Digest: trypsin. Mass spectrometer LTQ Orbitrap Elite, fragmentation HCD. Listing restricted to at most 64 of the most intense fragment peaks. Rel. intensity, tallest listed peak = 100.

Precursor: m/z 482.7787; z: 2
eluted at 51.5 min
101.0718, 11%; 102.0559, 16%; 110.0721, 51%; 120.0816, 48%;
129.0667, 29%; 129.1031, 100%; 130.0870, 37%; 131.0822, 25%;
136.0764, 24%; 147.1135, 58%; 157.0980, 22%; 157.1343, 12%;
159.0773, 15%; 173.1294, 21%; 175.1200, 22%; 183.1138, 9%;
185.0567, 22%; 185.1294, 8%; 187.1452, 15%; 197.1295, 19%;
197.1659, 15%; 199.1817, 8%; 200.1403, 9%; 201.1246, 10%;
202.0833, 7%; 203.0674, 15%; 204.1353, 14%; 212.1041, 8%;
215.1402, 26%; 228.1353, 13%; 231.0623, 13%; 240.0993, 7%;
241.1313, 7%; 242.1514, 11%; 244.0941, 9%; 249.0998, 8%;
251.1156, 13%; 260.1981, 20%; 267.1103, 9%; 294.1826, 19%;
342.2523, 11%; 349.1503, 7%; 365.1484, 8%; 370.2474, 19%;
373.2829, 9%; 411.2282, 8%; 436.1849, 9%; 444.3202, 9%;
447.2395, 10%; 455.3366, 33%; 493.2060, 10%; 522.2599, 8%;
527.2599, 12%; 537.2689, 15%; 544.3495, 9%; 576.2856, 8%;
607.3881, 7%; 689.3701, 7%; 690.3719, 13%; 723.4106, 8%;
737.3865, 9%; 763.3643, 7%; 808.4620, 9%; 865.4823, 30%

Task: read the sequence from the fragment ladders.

The neutral mass calculated from the precursor m/z 482.7787 and charge 2+ is 963.543 Da.

y ladder (C-terminus first), start = water + proton (19.018):
y1 147.1135: +128.0957 = K
y2 260.1981: +113.0846 = L/I
y3 373.2829: +113.0848 = L/I
y4 444.3202: +71.0373 = A
y5 607.3881: +163.0679 = Y
y7 808.4620: +201.0739 = a gap (could be N + S, in either order)
y8 865.4823: +57.0203 = G
Final y -> MH+: 99.07 = V

Putting the steps together: VG[201.0739]YALLK. This is not a full sequence. Leu and Ile weigh the same, so both are written L.

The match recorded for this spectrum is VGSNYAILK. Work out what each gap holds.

201.0739 Da is SN, whose residues add up to 201.075.
Its calculated mass is 963.539 Da, and the precursor gives 963.543.

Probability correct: 0.99
Matched peaks:
* 147.1135 = y1
* 260.1981 = y2
* 373.2829 = y3
* 444.3202 = y4
* 607.3881 = y5
* 808.4620 = y7
* 865.4823 = y8
* 157.0980 = b2
* 130.0870 = y1-17
* 129.1031 = a2
* 349.1503 = internal NYA
* 365.1484 = internal SNY
* 436.1849 = internal SNYA
* 136.0764 = Imm-Y